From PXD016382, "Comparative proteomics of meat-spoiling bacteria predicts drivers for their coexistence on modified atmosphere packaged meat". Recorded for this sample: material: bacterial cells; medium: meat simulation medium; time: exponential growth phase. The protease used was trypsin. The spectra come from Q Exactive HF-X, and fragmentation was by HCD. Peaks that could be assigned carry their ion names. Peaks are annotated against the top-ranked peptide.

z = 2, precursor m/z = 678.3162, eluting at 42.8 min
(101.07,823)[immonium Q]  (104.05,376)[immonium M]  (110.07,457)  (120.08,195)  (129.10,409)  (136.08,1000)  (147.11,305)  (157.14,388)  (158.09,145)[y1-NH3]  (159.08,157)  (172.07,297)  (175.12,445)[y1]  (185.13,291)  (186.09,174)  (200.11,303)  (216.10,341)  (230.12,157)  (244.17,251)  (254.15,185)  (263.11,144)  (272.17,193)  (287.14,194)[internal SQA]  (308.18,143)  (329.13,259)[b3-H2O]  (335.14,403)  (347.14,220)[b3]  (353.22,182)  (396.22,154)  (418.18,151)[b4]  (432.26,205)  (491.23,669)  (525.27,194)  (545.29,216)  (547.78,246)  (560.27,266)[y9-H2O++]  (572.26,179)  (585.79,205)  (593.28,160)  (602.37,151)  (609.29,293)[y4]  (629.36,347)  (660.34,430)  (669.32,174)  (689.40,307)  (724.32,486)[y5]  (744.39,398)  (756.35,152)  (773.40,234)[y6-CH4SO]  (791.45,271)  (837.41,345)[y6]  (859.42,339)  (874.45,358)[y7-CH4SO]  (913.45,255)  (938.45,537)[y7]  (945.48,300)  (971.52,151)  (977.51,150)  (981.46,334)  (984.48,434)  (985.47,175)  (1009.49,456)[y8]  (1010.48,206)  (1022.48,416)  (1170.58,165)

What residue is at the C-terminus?
Arginine, R.

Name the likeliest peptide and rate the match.
- MSQATLDTM(+15.99)WR (confidence 0.99)

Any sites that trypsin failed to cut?
No, none.

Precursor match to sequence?
The calculated m/z comes out at 678.3078, for an error of +12.5 ppm.

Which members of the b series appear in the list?
b3 and b4.

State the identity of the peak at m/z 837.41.
Ion y6 is the peak at m/z 837.41: the last 6 residues (LDTMWR), charge 1+.